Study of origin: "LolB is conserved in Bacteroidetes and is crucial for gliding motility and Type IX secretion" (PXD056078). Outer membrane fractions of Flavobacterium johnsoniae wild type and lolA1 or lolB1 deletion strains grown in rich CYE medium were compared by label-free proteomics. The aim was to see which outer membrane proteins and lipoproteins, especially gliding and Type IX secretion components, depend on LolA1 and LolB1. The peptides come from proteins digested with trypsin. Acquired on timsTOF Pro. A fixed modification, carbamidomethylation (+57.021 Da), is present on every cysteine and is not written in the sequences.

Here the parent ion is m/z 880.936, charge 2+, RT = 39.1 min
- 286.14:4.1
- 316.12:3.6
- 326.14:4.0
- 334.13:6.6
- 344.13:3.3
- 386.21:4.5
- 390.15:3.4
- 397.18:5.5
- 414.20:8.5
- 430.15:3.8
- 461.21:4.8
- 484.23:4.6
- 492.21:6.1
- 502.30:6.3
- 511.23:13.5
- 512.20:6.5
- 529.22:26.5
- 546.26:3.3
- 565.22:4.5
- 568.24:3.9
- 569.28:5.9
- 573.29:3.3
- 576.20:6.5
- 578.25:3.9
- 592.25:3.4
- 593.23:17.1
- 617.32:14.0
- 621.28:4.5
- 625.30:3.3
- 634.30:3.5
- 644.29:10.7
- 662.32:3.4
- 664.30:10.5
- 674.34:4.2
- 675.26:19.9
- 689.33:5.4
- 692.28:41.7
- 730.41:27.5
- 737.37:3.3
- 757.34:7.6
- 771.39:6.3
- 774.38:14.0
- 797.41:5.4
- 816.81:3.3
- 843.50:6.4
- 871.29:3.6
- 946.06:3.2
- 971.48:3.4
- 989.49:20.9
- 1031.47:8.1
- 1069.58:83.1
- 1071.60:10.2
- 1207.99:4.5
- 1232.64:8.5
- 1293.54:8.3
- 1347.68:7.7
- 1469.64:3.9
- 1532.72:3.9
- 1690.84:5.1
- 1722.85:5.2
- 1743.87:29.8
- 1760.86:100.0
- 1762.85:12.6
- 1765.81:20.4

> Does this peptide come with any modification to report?
No, none.

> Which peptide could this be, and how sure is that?
- VNAEDYPEILDQNIK (99%)

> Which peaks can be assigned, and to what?
mz,ion
1760.86,prec
1069.58,y9
692.28,b6
730.41,y6
529.22,b5
675.26,b6-NH3
617.32,y5
774.38,y13 2+
664.30,a6
1232.64,y10
414.20,b4
1031.47,b9
1347.68,y11
512.20,b5-NH3
843.50,y7
502.30,y4
674.34,y11 2+
316.12,internal AED

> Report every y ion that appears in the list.
y4, y5, y6, y7, y9, y10, y11 and y13.

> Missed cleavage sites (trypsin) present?
Count: 0.

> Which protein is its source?
histidine kinase (SAMN05444388_10556, A0A1M5NLP8), residues 506 to 520.

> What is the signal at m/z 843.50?
m/z 843.50: y7, the last 7 residues (ILDQNIK), charge 1+.